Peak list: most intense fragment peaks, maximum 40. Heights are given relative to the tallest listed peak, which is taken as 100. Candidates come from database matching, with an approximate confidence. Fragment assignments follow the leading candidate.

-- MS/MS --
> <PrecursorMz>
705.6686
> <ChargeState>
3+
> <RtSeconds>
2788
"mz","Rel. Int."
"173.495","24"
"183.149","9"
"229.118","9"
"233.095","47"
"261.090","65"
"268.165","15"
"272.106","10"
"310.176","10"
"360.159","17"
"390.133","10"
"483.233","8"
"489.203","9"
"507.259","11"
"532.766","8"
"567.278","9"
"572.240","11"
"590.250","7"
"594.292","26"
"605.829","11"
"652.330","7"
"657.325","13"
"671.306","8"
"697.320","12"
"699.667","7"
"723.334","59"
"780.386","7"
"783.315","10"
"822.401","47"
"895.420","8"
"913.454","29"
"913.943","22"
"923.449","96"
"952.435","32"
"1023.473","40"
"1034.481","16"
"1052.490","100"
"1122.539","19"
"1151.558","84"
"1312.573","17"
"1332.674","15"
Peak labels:
  310.176 y2
  652.330 y5
  780.386 y6
  895.420 y7
  952.435 y8
  1023.473 y9
  1122.539 y10
  1332.674 y12
  783.315 b6
  272.106 b2-H2O
  723.334 b13-H2O²⁺
  699.667 p-H2O³⁺
Top candidate: C[Carboxymethyl]KGC[Carboxymethyl]FKPIVAGDQNVEYK
Confidence: confident
PTMs: carboxymethylation on C1 and carboxymethylation on C4 | Chemical formula: C92H143N23O30S2 | Calculated mass: 2113.9813 Da | Share of listed intensity explained: 23% | Bonds covered: 8 of 17 | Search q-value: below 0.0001 | Measured neutral mass: 2113.984 Da
Another precursor seems to contribute: VC[Carboxymethyl]VETVESGAMTK (2+, m/z 706.33): b2 261.090, b3 360.159, b4 489.203, y5 507.259, b5 590.250, y6 594.292, y8 822.401, y9 923.449, y10 1052.490, y11 1151.558, y12 1312.573

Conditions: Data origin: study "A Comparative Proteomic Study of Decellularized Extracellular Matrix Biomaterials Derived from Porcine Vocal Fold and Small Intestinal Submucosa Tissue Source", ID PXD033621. The biological material was derived from Sus scrofa. Conditions of this sample: material: vocal fold; treatment: native (not decellularized). Digestion: trypsin. Instrument | Orbitrap Fusion.